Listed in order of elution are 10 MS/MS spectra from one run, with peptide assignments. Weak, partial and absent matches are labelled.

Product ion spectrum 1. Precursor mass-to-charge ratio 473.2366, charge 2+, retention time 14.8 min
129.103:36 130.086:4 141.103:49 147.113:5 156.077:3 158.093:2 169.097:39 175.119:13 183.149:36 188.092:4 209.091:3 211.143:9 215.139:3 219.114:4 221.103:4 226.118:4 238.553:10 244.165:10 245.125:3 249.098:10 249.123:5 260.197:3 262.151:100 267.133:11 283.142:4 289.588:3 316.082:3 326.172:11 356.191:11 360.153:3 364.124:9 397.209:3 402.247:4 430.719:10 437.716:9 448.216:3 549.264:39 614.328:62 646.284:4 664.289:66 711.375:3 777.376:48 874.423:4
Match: APLDTADSR, probability 99%
Molecular formula: C38H64N12O16
Error: +2.5 ppm
Matched intensity: 66%
Cleavages seen: 7 of 8
Matched peaks:
141.103	a2
158.093	y1-NH3
169.097	b2
175.119	y1
183.149	int PL-CO
211.143	int PL
245.125	y2-NH3
262.151	y2
326.172	int PLD
360.153	y3-NH3
397.209	b4
437.716	y8++
448.216	y4
549.264	y5
646.284	y6-H2O
664.289	y6
777.376	y7
874.423	y8

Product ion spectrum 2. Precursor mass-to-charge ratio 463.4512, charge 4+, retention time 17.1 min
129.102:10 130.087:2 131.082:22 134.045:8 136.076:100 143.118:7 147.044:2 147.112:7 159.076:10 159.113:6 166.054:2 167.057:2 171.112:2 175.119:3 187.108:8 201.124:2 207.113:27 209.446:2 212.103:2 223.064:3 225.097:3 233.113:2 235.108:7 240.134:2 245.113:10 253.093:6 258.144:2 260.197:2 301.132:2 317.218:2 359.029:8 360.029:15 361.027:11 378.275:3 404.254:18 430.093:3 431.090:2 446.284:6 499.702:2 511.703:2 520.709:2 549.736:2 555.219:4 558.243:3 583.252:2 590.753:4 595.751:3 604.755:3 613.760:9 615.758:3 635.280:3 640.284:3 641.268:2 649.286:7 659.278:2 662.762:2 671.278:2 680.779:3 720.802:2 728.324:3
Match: YASAVEDHYKDDHSVD, probability 60%
Matched peaks:
134.045	y1
136.076	imm(Y)
207.113	a2
233.113	y2
235.108	b2
240.134	int SAV-H2O
258.144	int SAV
558.243	y9++
615.758	y10++
640.284	b11++
671.278	y11-H2O++
720.802	y12-H2O++

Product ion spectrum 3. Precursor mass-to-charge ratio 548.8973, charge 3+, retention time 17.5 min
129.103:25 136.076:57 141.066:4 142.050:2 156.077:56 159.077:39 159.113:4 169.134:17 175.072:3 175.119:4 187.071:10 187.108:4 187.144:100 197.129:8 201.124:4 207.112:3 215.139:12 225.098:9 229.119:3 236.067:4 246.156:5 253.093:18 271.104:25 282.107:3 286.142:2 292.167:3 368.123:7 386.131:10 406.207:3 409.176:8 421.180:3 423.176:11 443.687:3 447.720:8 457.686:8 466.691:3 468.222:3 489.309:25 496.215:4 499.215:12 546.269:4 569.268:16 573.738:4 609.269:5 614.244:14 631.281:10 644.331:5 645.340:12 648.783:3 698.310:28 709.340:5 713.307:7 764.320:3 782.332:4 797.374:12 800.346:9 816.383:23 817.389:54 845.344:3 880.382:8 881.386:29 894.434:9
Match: DAYKDDHSVDIDDH, probability 99%
Molecular formula: C68H97N19O29
Error: +0.1 ppm
Matched intensity: 38%
Cleavages seen: 8 of 13
Matched peaks:
136.076	imm(Y)
156.077	y1
159.077	a2
187.071	b2
253.093	y2-H2O
271.104	y2
368.123	y3-H2O
386.131	y3
423.176	b7++
457.686	b8-H2O++
466.691	b8++
496.215	int KDDH
499.215	y4
573.738	b10++
614.244	y5
713.307	y6
782.332	y7-H2O
800.346	y7
845.344	b7

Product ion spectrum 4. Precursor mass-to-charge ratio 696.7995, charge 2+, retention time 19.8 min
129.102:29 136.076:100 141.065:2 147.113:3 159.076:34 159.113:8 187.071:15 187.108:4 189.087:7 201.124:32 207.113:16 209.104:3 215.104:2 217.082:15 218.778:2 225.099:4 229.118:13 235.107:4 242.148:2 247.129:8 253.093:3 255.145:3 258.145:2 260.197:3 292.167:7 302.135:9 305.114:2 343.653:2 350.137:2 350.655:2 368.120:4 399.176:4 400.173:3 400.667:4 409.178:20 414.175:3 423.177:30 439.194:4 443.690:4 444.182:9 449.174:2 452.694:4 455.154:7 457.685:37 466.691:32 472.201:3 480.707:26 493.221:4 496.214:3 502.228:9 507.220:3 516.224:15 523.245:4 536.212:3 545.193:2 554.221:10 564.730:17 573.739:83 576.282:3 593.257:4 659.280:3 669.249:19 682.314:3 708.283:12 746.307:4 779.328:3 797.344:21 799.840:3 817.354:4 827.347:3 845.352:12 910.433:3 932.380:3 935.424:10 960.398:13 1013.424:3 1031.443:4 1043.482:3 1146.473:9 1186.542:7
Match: DAYKDDHSVDID, probability 99%
Molecular formula: C58H85N15O25
Error: +0.2 ppm
Matched intensity: 62%
Cleavages seen: 8 of 11
Matched peaks:
136.076	imm(Y)
159.076	a2
159.113	int SV-CO
187.071	b2
187.108	int SV
207.113	int AY-CO
215.104	int VD
225.099	int HS
229.118	y2-H2O
235.107	int AY
247.129	y2
253.093	int DH
292.167	int YK
302.135	int SVD
350.137	b3
368.120	int DDH
414.175	b7-H2O++
423.177	b7++
439.194	int DHSV
455.154	int DDHS
457.685	b8-H2O++
466.691	b8++
496.214	int KDDH
507.220	b9-H2O++
516.224	b9++
564.730	b10-H2O++
573.739	b10++
593.257	b5
708.283	b6
817.354	a7
845.352	b7
932.380	b8
1013.424	b9-H2O
1031.443	b9
1146.473	b10

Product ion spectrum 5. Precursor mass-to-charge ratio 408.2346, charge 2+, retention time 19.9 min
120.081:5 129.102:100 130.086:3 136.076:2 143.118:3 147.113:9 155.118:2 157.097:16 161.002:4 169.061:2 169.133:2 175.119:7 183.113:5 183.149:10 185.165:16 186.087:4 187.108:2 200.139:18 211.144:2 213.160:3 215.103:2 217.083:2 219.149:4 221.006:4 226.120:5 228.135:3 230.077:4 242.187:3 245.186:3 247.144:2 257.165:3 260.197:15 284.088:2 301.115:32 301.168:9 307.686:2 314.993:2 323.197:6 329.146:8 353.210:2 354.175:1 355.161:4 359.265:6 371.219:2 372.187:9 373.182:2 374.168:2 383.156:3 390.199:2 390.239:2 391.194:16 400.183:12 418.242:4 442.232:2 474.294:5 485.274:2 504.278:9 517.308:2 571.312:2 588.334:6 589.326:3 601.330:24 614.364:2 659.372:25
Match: GVANDVLK, probability 99%
Molecular formula: C35H62N10O12
Error: -0.3 ppm
Matched intensity: 62%
Cleavages seen: 6 of 7
Matched peaks:
129.102	a2
130.086	y1-NH3
147.113	y1
157.097	b2
185.165	int VL-CO
186.087	int AN
187.108	int DV-CO
200.139	a3
213.160	int VL
215.103	int DV
228.135	b3
230.077	int ND
242.187	y2-H2O
260.197	y2
301.115	int AND
329.146	int NDV
359.265	y3
400.183	int VAND
442.232	int NDVL
474.294	y4
571.312	y5-NH3
588.334	y5
659.372	y6

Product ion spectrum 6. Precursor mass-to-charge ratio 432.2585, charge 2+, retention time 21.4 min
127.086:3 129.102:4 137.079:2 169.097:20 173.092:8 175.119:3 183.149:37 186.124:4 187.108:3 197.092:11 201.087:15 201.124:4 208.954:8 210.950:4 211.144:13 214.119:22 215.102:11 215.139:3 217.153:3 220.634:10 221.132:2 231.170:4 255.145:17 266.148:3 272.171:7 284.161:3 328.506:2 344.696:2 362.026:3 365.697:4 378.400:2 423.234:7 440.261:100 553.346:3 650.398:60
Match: VNPLPAPR, probability 99%
Molecular formula: C39H66N12O10
Error: -0.0 ppm
Matched intensity: 78%
Cleavages seen: 5 of 7
Matched peaks:
169.097	int PA
175.119	y1
183.149	int PL-CO
186.124	a2
197.092	b2-NH3
211.144	int PL
214.119	b2
220.634	y4++
255.145	y2-NH3
266.148	int PAP
272.171	y2
423.234	y4-NH3
440.261	y4
553.346	y5
650.398	y6

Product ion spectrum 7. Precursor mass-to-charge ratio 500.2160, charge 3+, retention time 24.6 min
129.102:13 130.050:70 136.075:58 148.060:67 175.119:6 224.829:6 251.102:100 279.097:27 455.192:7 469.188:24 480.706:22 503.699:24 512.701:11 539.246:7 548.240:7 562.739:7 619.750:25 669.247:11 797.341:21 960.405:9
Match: DYYKDDHSVDIE, probability 90%
Molecular formula: C65H91N15O26
Error: +0.1 ppm
Matched intensity: 78%
Cleavages seen: 5 of 11
Matched peaks:
130.050	y1-H2O
136.075	imm(Y)
148.060	y1
251.102	a2
279.097	b2
469.188	b7++
503.699	b8-H2O++
512.701	b8++
619.750	b10++

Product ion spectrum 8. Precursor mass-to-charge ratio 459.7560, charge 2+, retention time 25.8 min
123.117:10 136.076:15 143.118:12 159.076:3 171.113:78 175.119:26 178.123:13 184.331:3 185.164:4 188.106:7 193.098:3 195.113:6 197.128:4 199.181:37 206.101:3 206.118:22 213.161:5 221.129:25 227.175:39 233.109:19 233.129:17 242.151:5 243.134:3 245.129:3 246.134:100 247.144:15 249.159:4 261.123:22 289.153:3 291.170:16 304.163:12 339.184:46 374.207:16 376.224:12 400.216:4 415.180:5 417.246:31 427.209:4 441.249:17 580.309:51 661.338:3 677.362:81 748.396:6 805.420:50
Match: LGAPYIER, probability 99%
Molecular formula: C42H67N11O12
Error: +0.4 ppm
Matched intensity: 55%
Cleavages seen: 7 of 7
Matched peaks:
136.076	imm(Y)
143.118	a2
171.113	b2
175.119	y1
233.129	int PY-CO
242.151	b3
243.134	int IE
261.123	int PY
304.163	y2
339.184	y5++
374.207	int PYI
400.216	y3-NH3
417.246	y3
580.309	y4
677.362	y5
748.396	y6
805.420	y7

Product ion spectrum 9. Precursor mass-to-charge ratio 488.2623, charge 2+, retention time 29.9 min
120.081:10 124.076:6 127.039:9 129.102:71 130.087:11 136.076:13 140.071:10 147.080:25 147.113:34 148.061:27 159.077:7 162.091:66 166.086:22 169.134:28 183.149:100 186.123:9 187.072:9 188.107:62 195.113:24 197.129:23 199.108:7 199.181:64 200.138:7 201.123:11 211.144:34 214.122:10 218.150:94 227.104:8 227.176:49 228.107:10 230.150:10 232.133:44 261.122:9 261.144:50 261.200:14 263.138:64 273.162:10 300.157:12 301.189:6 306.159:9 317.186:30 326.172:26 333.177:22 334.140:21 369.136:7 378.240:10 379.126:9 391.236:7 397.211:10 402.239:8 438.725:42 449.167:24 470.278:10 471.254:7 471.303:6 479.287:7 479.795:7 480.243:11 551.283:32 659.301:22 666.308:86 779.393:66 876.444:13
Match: VPIDAFDAK, probability 99%
Molecular formula: C45H70N10O14
Error: +2.8 ppm
Matched intensity: 43%
Cleavages seen: 8 of 8
Matched peaks:
120.081	imm(F)
129.102	y1-H2O
130.087	y1-NH3
147.113	y1
169.134	a2
197.129	b2
200.138	y2-H2O
201.123	y2-NH3
218.150	y2
300.157	int IDA
326.172	int PID
333.177	y3
334.140	int DAF
397.211	int PIDA
438.725	y8++
449.167	int DAFD
480.243	y4
551.283	y5
659.301	int PIDAFD
666.308	y6
779.393	y7
876.444	y8

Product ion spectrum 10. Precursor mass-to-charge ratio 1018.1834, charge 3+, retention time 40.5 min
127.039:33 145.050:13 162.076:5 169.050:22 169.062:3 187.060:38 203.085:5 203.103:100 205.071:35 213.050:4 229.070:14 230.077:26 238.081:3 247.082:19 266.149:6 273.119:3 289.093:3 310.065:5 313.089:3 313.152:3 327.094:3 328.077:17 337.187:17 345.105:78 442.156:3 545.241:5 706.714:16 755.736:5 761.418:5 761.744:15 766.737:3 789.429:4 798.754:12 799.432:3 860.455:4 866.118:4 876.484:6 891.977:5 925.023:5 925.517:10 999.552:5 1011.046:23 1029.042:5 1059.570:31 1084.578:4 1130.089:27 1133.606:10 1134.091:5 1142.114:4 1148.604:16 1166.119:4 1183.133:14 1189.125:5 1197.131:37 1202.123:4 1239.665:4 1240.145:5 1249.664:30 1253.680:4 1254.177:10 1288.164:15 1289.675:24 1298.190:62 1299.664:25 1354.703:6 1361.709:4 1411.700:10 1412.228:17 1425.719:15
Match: DNDLPPAAPPVRPSNPRPLPGFPGDFQPS, probability 90%
Molecular formula: C138H206N38O41
Error: +2.7 ppm
Matched intensity: 46%
Cleavages seen: 9 of 28
Matched peaks:
203.103	y2
213.050	b2-NH3
230.077	b2
266.149	int PPA
313.152	y3-H2O
327.094	b3-H2O
328.077	b3-NH3
337.187	int PPAA
345.105	b3
1130.089	y21++
1202.123	b23++
1249.664	y24++
1288.164	b25++
1289.675	y25-NH3++
1298.190	y25++
1354.703	y26++
1361.709	b26++
1412.228	y27++
1425.719	b27++

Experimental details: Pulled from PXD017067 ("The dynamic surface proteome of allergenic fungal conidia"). Recorded for this sample: material: resting conidia. Digestion: trypsin. Spectrometer: Q Exactive.